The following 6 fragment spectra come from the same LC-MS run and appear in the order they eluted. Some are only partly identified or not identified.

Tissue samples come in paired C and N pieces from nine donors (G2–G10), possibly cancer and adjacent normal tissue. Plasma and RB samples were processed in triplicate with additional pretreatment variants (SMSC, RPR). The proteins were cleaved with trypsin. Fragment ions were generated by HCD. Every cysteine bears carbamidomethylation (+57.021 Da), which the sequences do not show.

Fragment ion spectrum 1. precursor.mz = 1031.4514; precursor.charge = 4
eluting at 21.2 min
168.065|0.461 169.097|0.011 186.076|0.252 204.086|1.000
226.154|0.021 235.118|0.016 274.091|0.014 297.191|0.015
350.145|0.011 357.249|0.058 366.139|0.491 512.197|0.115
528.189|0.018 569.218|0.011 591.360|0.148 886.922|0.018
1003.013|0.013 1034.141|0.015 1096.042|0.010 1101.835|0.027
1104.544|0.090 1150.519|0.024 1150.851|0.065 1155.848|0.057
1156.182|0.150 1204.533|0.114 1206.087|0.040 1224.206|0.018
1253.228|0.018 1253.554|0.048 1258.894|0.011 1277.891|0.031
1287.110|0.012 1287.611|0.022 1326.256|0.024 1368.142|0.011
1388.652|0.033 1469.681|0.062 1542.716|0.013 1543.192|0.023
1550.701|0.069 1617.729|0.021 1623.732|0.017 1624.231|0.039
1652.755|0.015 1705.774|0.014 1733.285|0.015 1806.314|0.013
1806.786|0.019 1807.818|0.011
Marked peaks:
357.25: y3
591.36: y5
169.10: b2
297.19: b3
168.07: ox HexNAc-2H2O
186.08: ox HexNAc-H2O
204.09: ox HexNAc
366.14: ox HexHexNAc
512.20: ox HexHexNAcFuc
528.19: ox Hex2HexNAc
1003.01: Y0^2
1104.54: Y1^2
1206.09: Y2^2
1287.11: Y3^2
1368.14: Y4^2
226.15: internal PK
235.12: internal PH
350.15: internal DPH
1287.61: Y3^2 13C
Best candidate: APKPVEM[Oxidation]VENSTDPHPIK carrying about 2118 Da of N-glycan of unsettled composition
Reliability: fairly confident, 90%
Alternative assignments: none

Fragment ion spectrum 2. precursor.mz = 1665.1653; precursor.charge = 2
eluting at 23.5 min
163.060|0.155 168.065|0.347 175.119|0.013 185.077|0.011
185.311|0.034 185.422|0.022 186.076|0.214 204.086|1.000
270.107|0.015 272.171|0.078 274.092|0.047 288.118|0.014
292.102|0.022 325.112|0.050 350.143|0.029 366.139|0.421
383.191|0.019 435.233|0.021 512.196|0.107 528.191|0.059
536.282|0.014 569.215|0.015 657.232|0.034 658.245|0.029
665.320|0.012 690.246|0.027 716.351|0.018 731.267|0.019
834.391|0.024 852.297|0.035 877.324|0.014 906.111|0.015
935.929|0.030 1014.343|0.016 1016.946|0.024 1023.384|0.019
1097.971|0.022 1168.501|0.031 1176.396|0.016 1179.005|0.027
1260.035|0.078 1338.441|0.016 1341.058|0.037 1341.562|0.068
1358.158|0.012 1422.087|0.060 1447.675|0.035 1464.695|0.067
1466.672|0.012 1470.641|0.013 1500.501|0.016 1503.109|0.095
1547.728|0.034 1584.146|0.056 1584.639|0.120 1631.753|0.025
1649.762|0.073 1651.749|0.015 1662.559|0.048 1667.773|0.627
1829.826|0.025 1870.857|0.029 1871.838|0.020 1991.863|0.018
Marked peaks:
175.12: y1
272.17: y2
435.23: y3
536.28: y4
665.32: y5
288.12: b3
270.11: b3-H2O
383.19: b4-H2O
168.07: ox HexNAc-2H2O
186.08: ox HexNAc-H2O
204.09: ox HexNAc
366.14: ox HexHexNAc
528.19: ox Hex2HexNAc
834.39: Y1^2
935.93: Y2^2
1016.95: Y3^2
1179.01: Y5^2
1464.70: Y0
1667.77: Y1
1870.86: Y2
Best candidate: EASIVGENETYPR plus an N-glycan near 1865 Da; its composition is open
Reliability: fairly confident, 90%
Alternative assignments: none

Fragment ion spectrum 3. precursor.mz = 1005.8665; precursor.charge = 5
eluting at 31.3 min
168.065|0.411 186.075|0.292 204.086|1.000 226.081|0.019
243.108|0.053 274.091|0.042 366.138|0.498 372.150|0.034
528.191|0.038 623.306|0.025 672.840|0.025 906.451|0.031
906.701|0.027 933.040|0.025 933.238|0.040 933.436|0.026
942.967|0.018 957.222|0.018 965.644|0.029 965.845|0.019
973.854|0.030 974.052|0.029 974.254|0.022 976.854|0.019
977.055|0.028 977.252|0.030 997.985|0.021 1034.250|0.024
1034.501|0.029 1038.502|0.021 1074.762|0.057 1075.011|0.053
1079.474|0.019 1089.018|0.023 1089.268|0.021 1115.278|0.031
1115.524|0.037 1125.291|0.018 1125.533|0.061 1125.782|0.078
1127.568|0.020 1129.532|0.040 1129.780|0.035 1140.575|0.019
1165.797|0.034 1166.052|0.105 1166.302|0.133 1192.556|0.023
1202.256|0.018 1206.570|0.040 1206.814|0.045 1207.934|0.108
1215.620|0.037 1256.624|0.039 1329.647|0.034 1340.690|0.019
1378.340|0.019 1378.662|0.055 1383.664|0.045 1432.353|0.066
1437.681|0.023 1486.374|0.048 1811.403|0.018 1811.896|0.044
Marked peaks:
623.31: y11^2
672.84: y12^2
243.11: b2
372.15: b3
1079.47: b9
1192.56: b10
226.08: b2-NH3
168.07: ox HexNAc-2H2O
186.08: ox HexNAc-H2O
204.09: ox HexNAc
366.14: ox HexHexNAc
528.19: ox Hex2HexNAc
1207.93: Y1^3
1256.62: Y1+Fuc^3
1329.65: Y3^3
1383.66: Y4^3
1437.68: Y5^3
1811.40: Y1^2
1811.90: Y1^2 13C
Best candidate: NQELEDNVHISPNGSIITIVGTRPSNHGTYR, glycosylated (about 1607 Da of glycan, composition uncertain)
Reliability: fairly confident, 90%
Alternative assignments: none

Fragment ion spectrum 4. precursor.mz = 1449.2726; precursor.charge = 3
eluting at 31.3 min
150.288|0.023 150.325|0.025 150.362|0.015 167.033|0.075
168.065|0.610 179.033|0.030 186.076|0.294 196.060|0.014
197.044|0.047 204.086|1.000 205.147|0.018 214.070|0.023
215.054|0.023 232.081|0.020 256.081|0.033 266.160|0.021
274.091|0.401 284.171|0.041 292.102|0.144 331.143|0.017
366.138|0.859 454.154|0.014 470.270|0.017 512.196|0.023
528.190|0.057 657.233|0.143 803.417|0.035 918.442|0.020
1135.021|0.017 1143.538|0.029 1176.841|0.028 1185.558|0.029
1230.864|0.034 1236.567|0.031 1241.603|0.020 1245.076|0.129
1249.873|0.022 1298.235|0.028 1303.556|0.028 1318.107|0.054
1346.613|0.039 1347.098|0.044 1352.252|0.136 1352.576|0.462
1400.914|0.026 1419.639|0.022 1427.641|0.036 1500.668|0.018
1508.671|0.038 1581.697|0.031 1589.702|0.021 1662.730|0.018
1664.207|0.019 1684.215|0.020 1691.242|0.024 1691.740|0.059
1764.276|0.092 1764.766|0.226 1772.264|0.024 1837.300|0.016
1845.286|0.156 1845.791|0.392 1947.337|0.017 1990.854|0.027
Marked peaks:
284.17: y2
470.27: y4
803.42: y6
918.44: y7
1241.60: y10
331.14: b3
266.16: y2-H2O
168.07: ox HexNAc-2H2O
186.08: ox HexNAc-H2O
204.09: ox HexNAc
274.09: ox NeuAc-H2O
292.10: ox NeuAc
366.14: ox HexHexNAc
512.20: ox HexHexNAcFuc
528.19: ox Hex2HexNAc
657.23: ox HexHexNAcNeuAc
1143.54: Y0^2
1245.08: Y1^2
1318.11: Y1+Fuc^2
1346.61: Y2^2
1419.64: Y2+Fuc^2
1427.64: Y3^2
1508.67: Y4^2
1589.70: Y5^2
Best candidate: CGLSQSQGN[Glycan:HexNAc4Hex5Fuc1NeuAc1]LSHVDWFSVHK
Reliability: fairly confident, 90%
Alternative assignments: none

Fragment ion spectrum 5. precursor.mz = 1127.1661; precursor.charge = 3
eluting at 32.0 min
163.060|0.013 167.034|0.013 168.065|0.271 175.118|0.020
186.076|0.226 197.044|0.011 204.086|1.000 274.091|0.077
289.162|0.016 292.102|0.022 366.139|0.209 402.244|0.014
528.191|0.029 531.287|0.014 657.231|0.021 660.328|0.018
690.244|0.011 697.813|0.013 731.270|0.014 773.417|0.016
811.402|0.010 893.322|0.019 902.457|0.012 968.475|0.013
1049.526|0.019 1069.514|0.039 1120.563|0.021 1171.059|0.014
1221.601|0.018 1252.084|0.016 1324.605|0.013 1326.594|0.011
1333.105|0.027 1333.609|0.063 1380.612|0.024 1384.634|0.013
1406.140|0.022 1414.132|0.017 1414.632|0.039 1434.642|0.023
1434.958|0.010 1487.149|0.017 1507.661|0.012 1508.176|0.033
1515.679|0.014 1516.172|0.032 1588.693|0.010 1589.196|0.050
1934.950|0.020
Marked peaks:
175.12: y1
289.16: y2
402.24: y3
531.29: y4
660.33: y5
773.42: y6
902.46: y7
1049.53: y8
1120.56: y9
1221.60: y10
168.07: ox HexNAc-2H2O
186.08: ox HexNAc-H2O
204.09: ox HexNAc
366.14: ox HexHexNAc
528.19: ox Hex2HexNAc
1069.51: Y1^2
1171.06: Y2^2
1252.08: Y3^2
1333.11: Y4^2
1414.13: Y5^2
1934.95: Y0
1333.61: Y4^2 13C
1414.63: Y5^2 13C
Best candidate: TLAGENQTAFEIEELNR with an N-glycan of about 1445 Da, composition not settled
Reliability: fairly confident, 90%
Alternative assignments: none

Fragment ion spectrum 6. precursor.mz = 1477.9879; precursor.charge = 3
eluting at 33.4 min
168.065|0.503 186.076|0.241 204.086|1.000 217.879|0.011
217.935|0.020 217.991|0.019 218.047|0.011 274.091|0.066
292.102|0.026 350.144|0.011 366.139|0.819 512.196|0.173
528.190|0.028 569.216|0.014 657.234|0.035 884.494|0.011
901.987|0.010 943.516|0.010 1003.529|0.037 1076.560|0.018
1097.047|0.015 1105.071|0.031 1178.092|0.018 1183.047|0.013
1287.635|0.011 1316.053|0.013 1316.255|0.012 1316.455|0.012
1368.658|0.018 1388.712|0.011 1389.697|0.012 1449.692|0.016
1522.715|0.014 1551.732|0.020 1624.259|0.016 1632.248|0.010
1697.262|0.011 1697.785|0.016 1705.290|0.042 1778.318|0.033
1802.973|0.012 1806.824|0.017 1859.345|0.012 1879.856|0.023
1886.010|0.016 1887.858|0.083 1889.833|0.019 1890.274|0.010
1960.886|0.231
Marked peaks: no assignments
Best candidate: no confident match